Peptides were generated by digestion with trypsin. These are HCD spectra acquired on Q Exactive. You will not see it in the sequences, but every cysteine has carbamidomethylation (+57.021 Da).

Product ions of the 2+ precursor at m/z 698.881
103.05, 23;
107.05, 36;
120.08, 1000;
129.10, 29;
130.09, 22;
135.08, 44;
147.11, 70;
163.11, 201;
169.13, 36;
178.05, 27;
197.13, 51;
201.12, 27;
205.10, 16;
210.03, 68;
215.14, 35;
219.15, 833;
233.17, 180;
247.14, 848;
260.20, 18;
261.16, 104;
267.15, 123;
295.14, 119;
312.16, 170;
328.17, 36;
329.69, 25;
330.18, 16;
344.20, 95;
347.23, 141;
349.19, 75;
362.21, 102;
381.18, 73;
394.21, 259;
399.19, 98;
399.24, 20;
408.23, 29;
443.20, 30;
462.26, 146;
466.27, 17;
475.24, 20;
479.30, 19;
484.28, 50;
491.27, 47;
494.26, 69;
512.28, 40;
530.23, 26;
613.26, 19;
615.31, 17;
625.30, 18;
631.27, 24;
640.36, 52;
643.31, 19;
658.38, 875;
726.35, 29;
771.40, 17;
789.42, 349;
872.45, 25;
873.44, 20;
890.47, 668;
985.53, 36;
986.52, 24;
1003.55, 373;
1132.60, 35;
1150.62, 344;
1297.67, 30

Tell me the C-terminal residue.
It is lysine (K).

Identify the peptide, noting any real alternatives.
VFFLTMPVDSIK, probability 0.99

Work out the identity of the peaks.
- 120.08: F immonium
- 129.10: y1-H2O
- 130.09: y1-NH3
- 147.11: y1
- 169.13: int PV-CO
- 197.13: int PV
- 201.12: int SI
- 215.14: int LT
- 219.15: a2
- 233.17: int FL-CO
- 247.14: b2
- 260.20: y2
- 261.16: int FL
- 267.15: int FF-CO
- 295.14: int FF
- 312.16: int PVD
- 328.17: int MPV
- 329.69: y6++
- 344.20: int FLT-H2O
- 347.23: y3
- 362.21: int FLT
- 394.21: b3
- 399.19: int PVDS
- 408.23: int FFL
- 443.20: int MPVD
- 462.26: y4
- 640.36: y6-H2O
- 658.38: y6
- 771.40: y7-H2O
- 789.42: y7
- 872.45: y8-H2O
- 873.44: y8-NH3
- 890.47: y8
- 985.53: y9-H2O
- 986.52: y9-NH3
- 1003.55: y9
- 1132.60: y10-H2O
- 1150.62: y10

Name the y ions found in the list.
y1, y2, y3, y4, y6, y7, y8, y9 and y10.